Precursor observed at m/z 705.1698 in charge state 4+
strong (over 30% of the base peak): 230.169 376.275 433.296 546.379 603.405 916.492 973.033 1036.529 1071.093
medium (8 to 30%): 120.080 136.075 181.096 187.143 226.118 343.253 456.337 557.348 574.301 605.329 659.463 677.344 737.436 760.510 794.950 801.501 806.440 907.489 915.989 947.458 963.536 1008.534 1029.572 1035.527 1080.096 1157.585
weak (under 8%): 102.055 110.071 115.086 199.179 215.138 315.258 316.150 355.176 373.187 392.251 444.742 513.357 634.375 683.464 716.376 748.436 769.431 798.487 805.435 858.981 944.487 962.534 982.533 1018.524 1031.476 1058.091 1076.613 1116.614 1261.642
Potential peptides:
1. (+229.16)-IIFPTAEDK(+229.16)DQDLITIIGK(+229.16) [0.99]
Modified residues: a TMT 6/10/11-plex tag on the N-terminus, a TMT 6/10/11-plex tag on K9 and a TMT 6/10/11-plex tag on K19; Formula: C121[13C]12H220N25[15N]3O37; Calculated monoisotopic mass: 2816.6508 Da; Matched intensity: 64%; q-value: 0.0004; From protein: Vigilin (HDLBP, A0ABI7XHM9); Location: 761-779; Species: Felis catus
Fragment assignments: {"102.055": "imm(E)", "120.080": "imm(F)", "187.143": "internal IT-CO", "215.138": "internal IT", "230.169": "tag ion", "315.258": "a(1)", "343.253": "b(1)", "376.275": "y(1)", "433.296": "y(2)", "456.337": "b(2)", "546.379": "y(3)", "603.405": "b(3)", "659.463": "y(4)", "716.376": "internal DK(+229.16)DQ", "737.436": "b(9)²⁺", "760.510": "y(5)", "794.950": "b(10)²⁺", "801.501": "b(5)", "858.981": "b(11)²⁺", "907.489": "b(12)-H2O²⁺", "916.492": "b(12)²⁺", "973.033": "b(13)²⁺", "1029.572": "b(14)²⁺", "1071.093": "b(15)-H2O²⁺", "1080.096": "b(15)²⁺", "1116.614": "b(8)"}

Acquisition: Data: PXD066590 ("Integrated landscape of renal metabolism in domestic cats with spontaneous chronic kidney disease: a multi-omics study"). The sample derives from Felis catus. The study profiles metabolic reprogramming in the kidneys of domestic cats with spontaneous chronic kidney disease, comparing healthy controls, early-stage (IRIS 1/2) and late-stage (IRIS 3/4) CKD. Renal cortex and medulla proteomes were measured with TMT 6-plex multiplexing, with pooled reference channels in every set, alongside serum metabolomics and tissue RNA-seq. The sample: material: kidney cortex. Digestion enzyme: trypsin. Source instrument: Orbitrap Fusion Lumos.